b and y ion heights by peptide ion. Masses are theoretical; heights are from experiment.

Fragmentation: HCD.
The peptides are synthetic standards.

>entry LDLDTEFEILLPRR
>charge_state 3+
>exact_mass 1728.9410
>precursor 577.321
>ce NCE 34
175.119 <13> [y1], 214.640 <1> [y3(2+)], 229.118 <41> [b2], 271.182 <1> [y4(2+)], 327.724 <1> [y5(2+)],
331.220 <1> [y2], 342.202 <5> [b3], 384.266 <6> [y6(2+)], 428.273 <9> [y3], 448.787 <4> [y7(2+)],
457.229 <6> [b4], 522.322 <22> [y8(2+)], 541.357 <4> [y4], 558.277 <1> [b5], 586.843 <15> [y9(2+)],
637.367 <85> [y10(2+)], 654.441 <4> [y5], 694.880 <77> [y11(2+)], 751.422 <100> [y12(2+)], 767.525 <3> [y6],
808.936 <78> [y13(2+)], 896.568 <2> [y7], 963.431 <1> [b8], 1043.636 <1> [y8], 1172.679 <1> [y9]

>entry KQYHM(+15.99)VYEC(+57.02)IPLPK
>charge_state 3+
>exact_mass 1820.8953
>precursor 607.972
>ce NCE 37
147.113 <24> [y1], 244.166 <100> [y2], 279.145 <12> [b4(2+)], 352.663 <22> [b5(2+)], 402.197 <9> [b6(2+)],
420.224 <7> [b3], 454.302 <34> [y4], 483.729 <3> [b7(2+)], 548.250 <10> [b8(2+)], 557.283 <23> [b4],
567.386 <3> [y5], 628.265 <11> [b9(2+)], 684.807 <2> [b10(2+)], 704.318 <6> [b5], 727.417 <8> [y6],
803.387 <4> [b6], 856.460 <13> [y7], 1019.523 <9> [y8], 1095.493 <7> [b8], 1118.591 <2> [y9]

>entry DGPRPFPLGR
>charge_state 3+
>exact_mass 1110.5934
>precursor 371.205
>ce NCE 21
173.056 <16> [b2], 175.119 <6> [y1], 213.608 <4> [b4(2+)], 221.642 <59> [y4(2+)], 232.140 <30> [y2],
262.135 <25> [b5(2+)], 335.669 <15> [b6(2+)], 345.224 <56> [y3], 384.195 <7> [b7(2+)], 426.210 <11> [b4],
442.277 <100> [y4], 470.280 <71> [y8(2+)], 498.791 <12> [y9(2+)], 670.331 <50> [b6], 686.398 <4> [y6]

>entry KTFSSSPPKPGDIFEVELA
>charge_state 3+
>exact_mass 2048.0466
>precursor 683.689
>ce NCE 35
203.139 <100> [y2], 230.150 <13> [b2], 377.218 <4> [b3], 464.250 <4> [b4], 551.282 <13> [b5],
615.312 <20> [b12(2+)], 638.314 <48> [b6], 657.851 <8> [y12(2+)], 671.854 <41> [b13(2+)], 706.377 <5> [y13(2+)],
735.367 <6> [b7], 745.388 <30> [b14(2+)], 809.909 <77> [b15(2+)], 820.445 <61> [y7], 832.420 <6> [b8],
859.443 <36> [b16(2+)], 923.965 <38> [b17(2+)], 960.515 <13> [b9]

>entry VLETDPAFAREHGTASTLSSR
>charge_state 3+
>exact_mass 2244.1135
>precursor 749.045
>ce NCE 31
175.119 <2> [y1], 213.160 <20> [b2], 342.202 <4> [b3], 443.250 <2> [b4], 462.267 <1> [y4],
508.760 <1> [y10(2+)], 558.277 <3> [b5], 650.347 <1> [y6], 651.331 <2> [y12(2+)], 686.850 <3> [y13(2+)],
712.352 <1> [b13(2+)], 721.384 <2> [y7], 726.367 <1> [b7], 760.384 <3> [y14(2+)], 795.903 <3> [y15(2+)],
822.432 <2> [y8], 844.429 <100> [y16(2+)], 879.453 <5> [y9], 901.943 <11> [y17(2+)], 944.472 <2> [b9],
952.466 <23> [y18(2+)], 1016.512 <1> [y10], 1016.988 <33> [y19(2+)], 1073.530 <6> [y20(2+)]

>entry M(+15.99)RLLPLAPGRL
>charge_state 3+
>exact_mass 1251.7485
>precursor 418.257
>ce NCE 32
132.102 <4> [y1], 209.118 <1> [b3(2+)], 221.642 <29> [y4(2+)], 257.161 <2> [y5(2+)], 265.660 <4> [b4(2+)],
304.144 <4> [b2], 314.186 <27> [b5(2+)], 345.224 <16> [y3], 362.229 <1> [y7(2+)], 417.228 <12> [b3],
442.277 <100> [y4], 513.314 <43> [y5], 530.312 <75> [b4], 626.398 <12> [y6], 723.451 <8> [y7],
740.449 <26> [b6], 811.486 <4> [b7]

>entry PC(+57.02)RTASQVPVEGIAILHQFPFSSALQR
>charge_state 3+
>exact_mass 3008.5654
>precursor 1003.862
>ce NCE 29
175.119 <17> [y1], 303.178 <7> [y2], 450.721 <7> [b8(2+)], 613.303 <6> [b11(2+)], 641.814 <21> [b12(2+)],
659.339 <61> [y11(2+)], 661.363 <11> [y6], 698.356 <27> [b13(2+)], 715.881 <26> [y12(2+)], 733.875 <61> [b14(2+)],
772.423 <11> [y13(2+)], 790.417 <23> [b15(2+)], 807.941 <10> [y14(2+)], 808.431 <16> [y7], 846.959 <15> [b16(2+)],
864.483 <8> [y15(2+)], 892.994 <9> [y16(2+)], 900.436 <39> [b8], 905.484 <100> [y8], 915.488 <40> [b17(2+)],
979.517 <81> [b18(2+)], 1052.552 <89> [y9], 1053.052 <66> [b19(2+)], 1055.576 <26> [y19(2+)], 1096.557 <8> [b10],
1180.611 <53> [y10], 1225.599 <9> [b11], 1282.621 <9> [b12], 1317.670 <50> [y11], 1430.754 <11> [y12],
1692.910 <16> [b16]

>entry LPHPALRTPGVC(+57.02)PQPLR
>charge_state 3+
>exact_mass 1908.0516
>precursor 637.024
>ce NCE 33
175.119 <5> [y1], 211.144 <3> [b2], 305.687 <1> [y5(2+)], 348.203 <9> [b3], 385.256 <2> [y3],
385.703 <1> [y6(2+)], 512.274 <1> [y9(2+)], 610.367 <6> [y5], 697.390 <1> [y12(2+)], 732.909 <8> [y13(2+)],
770.398 <2> [y6], 781.435 <100> [y14(2+)], 849.965 <16> [y15(2+)], 898.491 <4> [y16(2+)], 1023.540 <3> [y9],
1124.588 <2> [y10]

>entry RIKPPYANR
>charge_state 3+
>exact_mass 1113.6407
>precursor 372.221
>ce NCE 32
175.119 <29> [y1], 199.647 <1> [b3(2+)], 248.174 <55> [b4(2+)], 270.192 <18> [b2], 289.162 <7> [y2],
296.700 <6> [b5(2+)], 310.661 <11> [y5(2+)], 359.188 <14> [y6(2+)], 360.199 <43> [y3], 378.232 <2> [b6(2+)],
398.287 <78> [b3], 413.750 <1> [b7(2+)], 479.777 <1> [y8(2+)], 495.340 <12> [b4], 523.262 <61> [y4],
620.315 <100> [y5], 717.368 <9> [y6], 845.463 <1> [y7]

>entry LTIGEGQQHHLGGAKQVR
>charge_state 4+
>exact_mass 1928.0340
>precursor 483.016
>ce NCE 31
175.119 <7> [y1], 215.139 <27> [b2], 274.187 <2> [y2], 329.703 <1> [y6(2+)], 358.214 <6> [y7(2+)],
402.246 <4> [y3], 414.756 <6> [y8(2+)], 453.585 <1> [y12(3+)], 472.592 <22> [y13(3+)], 483.286 <15> [y9(2+)],
509.939 <12> [b15(3+)], 515.606 <9> [y14(3+)], 530.341 <3> [y4], 534.613 <82> [y15(3+)], 551.815 <15> [y10(2+)],
571.309 <1> [b6], 572.308 <38> [y16(3+)], 601.378 <1> [y5], 605.991 <5> [y17(3+)], 658.399 <4> [y6],
679.874 <3> [y12(2+)], 708.384 <42> [y13(2+)], 715.421 <24> [y7], 764.405 <4> [b15(2+)], 772.906 <13> [y14(2+)],
801.416 <100> [y15(2+)], 828.505 <11> [y8], 965.564 <9> [y9], 1102.623 <2> [y10]

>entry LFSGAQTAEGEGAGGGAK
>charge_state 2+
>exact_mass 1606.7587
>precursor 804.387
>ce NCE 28
147.113 <11> [y1], 261.160 <39> [b2], 332.193 <8> [y4], 348.192 <14> [b3], 389.214 <25> [y5],
460.251 <12> [y6], 476.250 <13> [b5], 517.273 <42> [y7], 566.765 <8> [y13(2+)], 604.309 <9> [b6],
646.315 <11> [y8], 674.310 <21> [y16(2+)], 703.337 <62> [y9], 705.357 <11> [b7], 747.845 <13> [y17(2+)],
832.380 <57> [y10], 903.417 <74> [y11], 905.436 <11> [b9], 1004.464 <100> [y12], 1132.523 <44> [y13],
1203.560 <15> [y14], 1260.582 <24> [y15], 1347.614 <45> [y16]

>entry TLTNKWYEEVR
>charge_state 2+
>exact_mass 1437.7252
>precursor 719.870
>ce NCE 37
175.119 <30> [y1], 215.139 <39> [b2], 274.187 <52> [y2], 316.187 <7> [b3], 403.230 <16> [y3],
430.230 <2> [b4], 454.237 <1> [b7(2+)], 505.259 <6> [y7(2+)], 532.273 <16> [y4], 558.325 <1> [b5],
562.280 <2> [y8(2+)], 612.804 <3> [y9(2+)], 669.346 <1> [y10(2+)], 695.336 <66> [y5], 744.404 <3> [b6],
881.415 <100> [y6], 907.467 <1> [b7], 1009.510 <24> [y7], 1123.553 <20> [y8], 1224.601 <30> [y9],
1337.685 <1> [y10]

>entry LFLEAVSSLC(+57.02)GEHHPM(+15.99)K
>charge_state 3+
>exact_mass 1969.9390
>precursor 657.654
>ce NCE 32
147.113 <6> [y1], 261.160 <100> [b2], 294.148 <5> [y2], 333.163 <1> [y5(2+)], 374.244 <9> [b3],
391.201 <58> [y3], 503.286 <3> [b4], 506.210 <7> [y8(2+)], 528.260 <14> [y4], 562.752 <4> [y9(2+)],
606.268 <11> [y10(2+)], 649.784 <38> [y11(2+)], 665.319 <11> [y5], 699.319 <22> [y12(2+)], 734.837 <45> [y13(2+)],
794.361 <3> [y6], 799.359 <34> [y14(2+)], 851.383 <16> [y7], 855.901 <46> [y15(2+)], 929.435 <9> [y16(2+)],
1011.414 <23> [y8], 1124.498 <7> [y9], 1211.530 <10> [y10], 1298.562 <24> [y11], 1397.630 <3> [y12],
1468.667 <2> [y13]

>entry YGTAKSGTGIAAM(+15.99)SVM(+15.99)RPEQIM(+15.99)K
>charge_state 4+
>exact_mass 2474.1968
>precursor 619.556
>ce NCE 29
147.113 <11> [y1], 221.092 <22> [b2], 294.148 <16> [y2], 322.140 <6> [b3], 333.166 <1> [b7(2+)],
393.177 <3> [b4], 407.232 <4> [y3], 412.201 <6> [b9(2+)], 459.247 <4> [y7(2+)], 466.558 <9> [y11(3+)],
468.743 <9> [b10(2+)], 490.237 <18> [y12(3+)], 504.261 <11> [b11(2+)], 513.916 <12> [y13(3+)], 521.272 <5> [b5],
532.765 <8> [y8(2+)], 535.291 <4> [y4], 539.780 <4> [b12(2+)], 551.610 <3> [y14(3+)], 572.280 <2> [b17(3+)],
582.299 <12> [y9(2+)], 604.300 <3> [y16(3+)], 608.304 <3> [b6], 625.815 <55> [y10(2+)], 665.325 <4> [b7],
690.331 <5> [b20(3+)], 695.016 <8> [y19(3+)], 699.333 <60> [y11(2+)], 718.695 <7> [y20(3+)], 734.852 <75> [y12(2+)],
752.378 <17> [y21(3+)], 761.386 <8> [y6], 766.373 <8> [b8], 770.370 <100> [y13(2+)], 771.385 <56> [y22(3+)],
823.394 <71> [b9], 826.912 <4> [y14(2+)], 855.423 <7> [y15(2+)], 906.443 <2> [b18(2+)], 934.457 <3> [y17(2+)],
936.479 <22> [b10], 977.973 <6> [y18(2+)], 1007.516 <10> [b11], 1042.021 <1> [y19(2+)], 1078.553 <2> [b12]